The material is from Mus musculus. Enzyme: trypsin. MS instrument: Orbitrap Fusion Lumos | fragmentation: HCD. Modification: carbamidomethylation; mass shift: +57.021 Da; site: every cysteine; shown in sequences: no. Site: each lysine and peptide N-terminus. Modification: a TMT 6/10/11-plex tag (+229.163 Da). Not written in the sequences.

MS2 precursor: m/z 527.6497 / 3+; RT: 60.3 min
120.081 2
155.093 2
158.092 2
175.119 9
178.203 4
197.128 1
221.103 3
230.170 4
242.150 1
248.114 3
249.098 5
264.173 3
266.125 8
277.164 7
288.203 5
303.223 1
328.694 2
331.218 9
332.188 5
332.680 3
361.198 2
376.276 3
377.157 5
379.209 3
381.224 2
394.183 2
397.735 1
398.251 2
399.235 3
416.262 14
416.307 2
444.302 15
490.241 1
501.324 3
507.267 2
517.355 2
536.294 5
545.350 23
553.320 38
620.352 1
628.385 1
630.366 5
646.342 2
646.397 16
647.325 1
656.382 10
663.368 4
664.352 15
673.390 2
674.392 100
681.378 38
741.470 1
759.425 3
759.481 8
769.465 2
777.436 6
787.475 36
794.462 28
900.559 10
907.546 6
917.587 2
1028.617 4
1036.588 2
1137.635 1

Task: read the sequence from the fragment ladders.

The neutral mass calculated from the precursor m/z 527.6497 and charge 3+ is 1579.927 Da.

y series, C-terminal residue first, counted from water plus a proton (19.018):
y1 175.119: +156.101 = R
y2 288.203: +113.084 = L/I
y3 416.262: +128.059 = Q
y4 553.320: +137.058 = H
y5 681.378: +128.058 = Q
y6 794.462: +113.084 = L/I
y7 907.546: +113.084 = L/I
y8 1036.588: +129.042 = E
y9 1137.635: +101.047 = T
Final y -> MH+: 443.30 = maybe L/I + T, after taking off the terminal +229.16; order not shown

b series from the N-terminal end, starting value H+ (1.007):
b1 331.218: +330.211 = T with the terminal +229.16
b2 444.302: +113.084 = L/I
b3 545.350: +101.048 = T
b4 674.392: +129.042 = E
b5 787.475: +113.083 = L/I
b6 900.559: +113.084 = L/I
b7 1028.617: +128.058 = Q

This spectrum was matched to TLTEILQHQIR, which has a computed mass of 1579.925 Da. Note that the steps do not separate L from I.

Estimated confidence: near certain
Ions assigned: 158.092 = y1-NH3, 175.119 = y1, 230.170 = whole tag, 242.150 = internal LQ, 266.125 = internal QH, 277.164 = y4²⁺, 288.203 = y2, 303.223 = a1, 331.218 = b1, 332.680 = y5-NH3²⁺, 379.209 = internal LQH, 394.183 = internal QHQ, 397.735 = y6²⁺, 398.251 = y3-H2O, 399.235 = y3-NH3, 416.262 = y3, 416.307 = a2, 444.302 = b2, 507.267 = internal LQHQ, 517.355 = a3, 536.294 = y4-NH3, 545.350 = b3, 553.320 = y4, 646.397 = a4, 656.382 = b4-H2O, 664.352 = y5-NH3, 674.392 = b4, 681.378 = y5, 759.481 = a5, 769.465 = b5-H2O, 777.436 = y6-NH3, 787.475 = b5, 794.462 = y6, 900.559 = b6, 907.546 = y7, 1028.617 = b7, 1036.588 = y8, 1137.635 = y9